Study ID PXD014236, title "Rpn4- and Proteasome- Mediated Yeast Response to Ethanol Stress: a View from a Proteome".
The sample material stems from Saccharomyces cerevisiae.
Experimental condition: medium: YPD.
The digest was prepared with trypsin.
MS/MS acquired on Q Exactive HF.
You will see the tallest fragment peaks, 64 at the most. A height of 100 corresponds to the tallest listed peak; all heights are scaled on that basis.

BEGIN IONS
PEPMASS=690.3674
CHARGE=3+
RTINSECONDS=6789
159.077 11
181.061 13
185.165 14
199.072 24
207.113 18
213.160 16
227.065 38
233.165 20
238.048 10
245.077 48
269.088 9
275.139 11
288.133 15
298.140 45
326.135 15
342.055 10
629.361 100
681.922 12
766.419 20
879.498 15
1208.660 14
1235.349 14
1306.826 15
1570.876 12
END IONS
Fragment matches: 629.36 (y6) | 766.42 (y7 +H) | 879.50 (y8 +L) | 1208.66 (y11 +ESL) | 245.08 (b2 +ED) | 227.07 (b2-H2O) | 326.14 (b3-H2O) | 159.08 (int AS) | 185.17 (int IV-CO) | 213.16 (int IV)
Rank 1: EDVASFIVESLLHPNATVK
Reliability: 90%
Share of listed intensity explained: 56%
Backbone bonds with an ion: 5 of 18
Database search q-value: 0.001
Species: Saccharomyces cerevisiae
Measured neutral mass: 2068.080 Da